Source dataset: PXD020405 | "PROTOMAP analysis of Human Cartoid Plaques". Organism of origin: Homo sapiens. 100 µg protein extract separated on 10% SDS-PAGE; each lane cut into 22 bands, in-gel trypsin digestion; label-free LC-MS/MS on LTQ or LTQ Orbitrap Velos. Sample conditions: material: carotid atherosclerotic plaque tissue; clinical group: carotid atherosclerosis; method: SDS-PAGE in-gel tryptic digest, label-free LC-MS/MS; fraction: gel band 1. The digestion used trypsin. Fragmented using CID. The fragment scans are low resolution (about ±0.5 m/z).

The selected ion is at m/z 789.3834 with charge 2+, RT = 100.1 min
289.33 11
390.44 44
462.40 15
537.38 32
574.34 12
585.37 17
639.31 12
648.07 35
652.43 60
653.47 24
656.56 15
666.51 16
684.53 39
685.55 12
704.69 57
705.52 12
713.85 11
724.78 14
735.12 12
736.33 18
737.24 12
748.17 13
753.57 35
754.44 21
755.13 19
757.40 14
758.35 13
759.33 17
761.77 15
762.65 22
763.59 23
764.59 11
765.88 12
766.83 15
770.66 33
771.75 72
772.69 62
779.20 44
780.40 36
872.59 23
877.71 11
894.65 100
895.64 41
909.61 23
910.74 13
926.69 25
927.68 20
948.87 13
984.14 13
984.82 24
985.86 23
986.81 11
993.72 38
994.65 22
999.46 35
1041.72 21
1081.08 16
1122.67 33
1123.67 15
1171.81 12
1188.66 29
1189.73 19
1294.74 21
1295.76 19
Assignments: 289.33 (y2 +NR) | 390.44 (y3 +T) | 537.38 (y4 +F) | 652.43 (y5 +D) | 894.65 (y7 +NQ) | 993.72 (y8 +V) | 1122.67 (y9 +E) | 1294.74 (y10 +D[Carbamidomethyl]) | 648.07 (y10++) | 704.69 (y11++ +I) | 585.37 (b5) | 684.53 (b6 +V) | 926.69 (b8 +NQ) | 1041.72 (b9 +D) | 1188.66 (b10 +F) | 666.51 (b6-H2O) | 909.61 (b8-NH3) | 653.47 (y5 iso1) | 685.55 (b6 iso1) | 895.64 (y7 iso1) | 910.74 (b8-NH3 iso1) | 994.65 (y8 iso1) | 1123.67 (y9 iso1) | 1189.73 (b10 iso1) | 1295.76 (y10 iso1)
Call: GLID[Carbamidomethyl]EVNQDFTNR
Estimated confidence: 0.75
Other contenders: GLIDE[Carbamidomethyl]VNQDFTNR (prob. 0.15)
These differ only in where the modification sits.
Protein: Fibrinogen alpha chain (FGA, P02671)